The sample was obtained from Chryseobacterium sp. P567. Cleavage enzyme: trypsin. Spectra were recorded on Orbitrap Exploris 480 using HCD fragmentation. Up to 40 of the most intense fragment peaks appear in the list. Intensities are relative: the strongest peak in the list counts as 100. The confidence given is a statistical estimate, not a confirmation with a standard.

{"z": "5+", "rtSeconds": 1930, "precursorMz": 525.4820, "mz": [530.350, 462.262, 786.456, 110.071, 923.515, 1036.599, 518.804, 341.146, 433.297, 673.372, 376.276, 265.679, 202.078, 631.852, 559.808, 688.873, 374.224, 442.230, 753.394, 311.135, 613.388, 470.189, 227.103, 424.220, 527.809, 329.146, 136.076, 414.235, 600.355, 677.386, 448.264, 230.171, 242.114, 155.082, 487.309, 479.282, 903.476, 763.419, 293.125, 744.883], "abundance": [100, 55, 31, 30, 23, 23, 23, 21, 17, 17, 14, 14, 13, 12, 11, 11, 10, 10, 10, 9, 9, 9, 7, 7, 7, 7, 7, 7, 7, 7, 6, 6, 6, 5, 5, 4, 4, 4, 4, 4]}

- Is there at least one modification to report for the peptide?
  Yes, the following: a TMT 6/10/11-plex tag on the N-terminus, oxidation on M18 and a TMT 6/10/11-plex tag on K21.

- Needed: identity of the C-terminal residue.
  Lysine (K)

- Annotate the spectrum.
  imm H = 110.07, int. PG = 155.08, int. PE = 227.10, cleaved tag = 230.17, int. PGS = 242.11, y3(2+) = 265.68, int. PGSS = 329.15, int. PEN = 341.15, b2 = 374.22, y1 = 376.28, y2 = 433.30, int. PGSSI = 442.23, b7(2+) = 462.26, int. PENE = 470.19, b3 = 487.31, b8(2+) = 518.80, y9-64(2+) = 527.81, y3 = 530.35, y9(2+) = 559.81, y4-64 = 613.39, b10(2+) = 631.85, b5 = 673.37, y4 = 677.39, b11(2+) = 688.87, b12-17(2+) = 744.88, b12(2+) = 753.39, b6 = 786.46, b7 = 923.52, b8 = 1036.60

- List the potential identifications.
  [TMT6plex]-SGIGEIHIPENEPGSSIM[Oxidation]PGK[TMT6plex] (secure)

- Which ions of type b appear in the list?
  b2, b3, b5, b6, b7, b8, b10, b11 and b12.

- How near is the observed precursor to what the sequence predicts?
  The calculated m/z comes out at 525.4819, for an error of +0.3 ppm.